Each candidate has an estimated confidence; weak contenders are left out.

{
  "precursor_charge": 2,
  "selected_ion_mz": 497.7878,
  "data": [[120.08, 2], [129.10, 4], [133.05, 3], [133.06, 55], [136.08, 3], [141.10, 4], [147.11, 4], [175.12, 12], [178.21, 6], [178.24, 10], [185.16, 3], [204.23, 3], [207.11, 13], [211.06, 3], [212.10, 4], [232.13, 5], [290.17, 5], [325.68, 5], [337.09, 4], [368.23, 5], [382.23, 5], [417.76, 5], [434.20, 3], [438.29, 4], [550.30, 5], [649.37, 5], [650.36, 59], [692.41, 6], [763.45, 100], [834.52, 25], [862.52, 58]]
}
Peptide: APIRPDLVN
Reliability: very likely
Could also be: none close
Mods: none
Formula: C44H75N13O13
Calculated mass: 993.5607 Da
Precursor error: +0.3 ppm
Explained intensity: 76%
Bonds covered: 4 of 8
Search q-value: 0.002
Order not shown by the fragments: A1-R4, P5-D6
Fragment ions:
  133.06 y_1
  232.13 y_2
  438.29 b_4
  650.36 b_6
  325.68 b_6^2+
  763.45 b_7
  382.23 b_7^2+
  862.52 b_8
  141.10 a_2
  834.52 a_8
  692.41 PIRPDL internal

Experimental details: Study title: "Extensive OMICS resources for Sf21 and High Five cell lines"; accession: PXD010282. Organisms in this study: Spodoptera frugiperda and Trichoplusia ni. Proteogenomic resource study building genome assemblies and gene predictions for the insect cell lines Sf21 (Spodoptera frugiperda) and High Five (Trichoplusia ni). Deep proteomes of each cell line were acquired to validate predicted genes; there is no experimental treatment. Experimental condition: strain: High Five; material: cells; extract: tryptic peptides, high pH reversed-phase prefractionated; method: MaxQuant Andromeda peak list, HCD FTMS. The digestion used trypsin. Fragment peaks have been charge-reduced to 1+ wherever their charge could be determined.